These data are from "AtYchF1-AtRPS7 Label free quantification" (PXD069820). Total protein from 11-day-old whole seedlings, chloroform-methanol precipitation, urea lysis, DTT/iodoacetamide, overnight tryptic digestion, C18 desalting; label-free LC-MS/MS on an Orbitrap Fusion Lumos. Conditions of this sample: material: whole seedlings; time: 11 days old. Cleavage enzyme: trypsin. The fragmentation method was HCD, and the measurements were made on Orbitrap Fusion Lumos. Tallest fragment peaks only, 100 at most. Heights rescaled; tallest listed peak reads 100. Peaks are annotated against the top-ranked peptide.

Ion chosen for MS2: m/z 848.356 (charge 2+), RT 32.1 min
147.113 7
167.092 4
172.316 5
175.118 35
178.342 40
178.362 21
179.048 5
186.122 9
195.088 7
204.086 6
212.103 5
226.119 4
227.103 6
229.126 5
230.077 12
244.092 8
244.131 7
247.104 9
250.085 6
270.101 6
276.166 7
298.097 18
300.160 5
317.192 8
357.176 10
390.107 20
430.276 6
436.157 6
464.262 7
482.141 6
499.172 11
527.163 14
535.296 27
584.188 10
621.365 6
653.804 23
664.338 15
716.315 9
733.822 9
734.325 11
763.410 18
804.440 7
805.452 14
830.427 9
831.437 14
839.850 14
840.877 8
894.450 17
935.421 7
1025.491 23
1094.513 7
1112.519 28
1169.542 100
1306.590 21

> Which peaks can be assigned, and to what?
175.12 → y1 +R
317.19 → y3 +AA
464.26 → y4 +F
535.30 → y5 +A
664.34 → y6 +E
763.41 → y7 +V
894.45 → y8 +M
1025.49 → y9 +M
1112.52 → y10 +S
1169.54 → y11 +G
1306.59 → y12 +H
653.80 → y12++
733.82 → y13++ +C[+57.0215]
230.08 → b2 +ND
390.11 → b3 +C[+57.0215]
527.16 → b4 +H
584.19 → b5 +G
229.13 → y2-NH3
1094.51 → y10-H2O
499.17 → a4
839.85 → p-NH3++
167.09 → int HG-CO
195.09 → int HG
270.10 → int C[+57.0215]H-CO
298.10 → int C[+57.0215]H
734.33 → y13++ isotope

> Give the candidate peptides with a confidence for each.
NDC[+57.0215]HGSMMVEAFAAR (confidence 99%)